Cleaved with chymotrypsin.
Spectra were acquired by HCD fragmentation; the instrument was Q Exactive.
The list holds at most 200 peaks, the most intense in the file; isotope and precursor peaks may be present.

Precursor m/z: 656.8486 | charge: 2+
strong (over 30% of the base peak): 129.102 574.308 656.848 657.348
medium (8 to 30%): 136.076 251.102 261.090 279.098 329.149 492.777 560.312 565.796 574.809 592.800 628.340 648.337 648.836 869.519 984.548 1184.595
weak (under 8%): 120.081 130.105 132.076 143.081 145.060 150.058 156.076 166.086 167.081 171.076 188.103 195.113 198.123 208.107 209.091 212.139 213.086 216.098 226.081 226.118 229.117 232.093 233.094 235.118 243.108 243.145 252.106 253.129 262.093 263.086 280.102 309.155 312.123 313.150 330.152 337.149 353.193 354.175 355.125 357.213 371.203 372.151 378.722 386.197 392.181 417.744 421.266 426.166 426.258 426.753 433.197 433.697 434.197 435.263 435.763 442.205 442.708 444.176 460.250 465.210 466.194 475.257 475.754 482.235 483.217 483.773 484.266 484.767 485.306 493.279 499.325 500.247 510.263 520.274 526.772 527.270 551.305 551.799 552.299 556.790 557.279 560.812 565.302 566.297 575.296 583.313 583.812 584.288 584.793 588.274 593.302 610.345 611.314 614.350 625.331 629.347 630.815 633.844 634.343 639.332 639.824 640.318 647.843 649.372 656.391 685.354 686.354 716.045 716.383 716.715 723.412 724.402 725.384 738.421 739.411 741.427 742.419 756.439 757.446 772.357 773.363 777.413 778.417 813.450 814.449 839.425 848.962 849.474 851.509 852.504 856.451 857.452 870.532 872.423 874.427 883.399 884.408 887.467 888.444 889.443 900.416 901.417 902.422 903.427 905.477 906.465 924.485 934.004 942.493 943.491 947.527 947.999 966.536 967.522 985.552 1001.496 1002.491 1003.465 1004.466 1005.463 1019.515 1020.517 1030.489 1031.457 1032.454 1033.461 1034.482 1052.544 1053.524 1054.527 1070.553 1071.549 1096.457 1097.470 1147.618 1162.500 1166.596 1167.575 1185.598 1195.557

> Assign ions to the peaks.
y1 (166.09), y2 (329.15), y3 (444.18), y5 (685.35), y6 (813.45), y7 (942.49), y8 (1070.55), y9 (1184.60), y9++ (592.80), b2 (243.15), b3 (371.20), b4 (500.25), b5 (628.34), b6 (756.44), b6++ (378.72), b7 (869.52), b7++ (435.26), b8 (984.55), b8++ (492.78), b9 (1147.62), b9++ (574.31), y3-H2O (426.17), y7-H2O (924.49), y8-H2O (1052.54), y8-NH3 (1053.52), y8-H2O++ (526.77), y8-NH3++ (527.27), y9-NH3 (1167.58), y9-NH3++ (584.29), b2-NH3 (226.12), b3-H2O (353.19), b3-NH3 (354.18), b4-H2O (482.24), b4-NH3 (483.22), b5-NH3 (611.31), b6-H2O (738.42), b6-NH3 (739.41), b7-H2O (851.51), b7-H2O++ (426.26), b7-NH3++ (426.75), b8-H2O (966.54), b8-NH3 (967.52), b8-H2O++ (483.77), b8-NH3++ (484.27), b9-H2O++ (565.30), b9-NH3++ (565.80), precursor-H2O++ (647.84), precursor-NH3++ (648.34), precursor++ (656.85), internal ID (229.12), internal NQ (243.11), internal DY-CO (251.10), internal DY (279.10), internal KID (357.21), internal NQE (372.15), internal IDY (392.18), internal KKID (485.31), internal EKKI (499.33), internal KIDY (520.27), imm(F) (120.08), imm(Y) (136.08), internal DY-CO isotope (252.11), internal DY isotope (280.10), y2 isotope (330.15), b7++ isotope (435.76), b8-NH3++ isotope (484.77), b8++ isotope (493.28), b9-NH3++ isotope (566.30), b9++ isotope (574.81), y9-NH3++ isotope (584.79), y9++ isotope (593.30), b5 isotope (629.35), precursor-NH3++ isotope (648.84), precursor++ isotope (657.35), y5 isotope (686.35), b6 isotope (757.45), y6 isotope (814.45), y7 isotope (943.49), b8 isotope (985.55), y8-NH3 isotope (1054.53), y8 isotope (1071.55), y9 isotope (1185.60)

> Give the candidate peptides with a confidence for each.
KNQEKKIDYF
Certainty: near certain
Alternative assignments: none

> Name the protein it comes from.
Eukaryotic translation initiation factor 3 subunit A (EIF3A, Q14152), residues 689 to 698.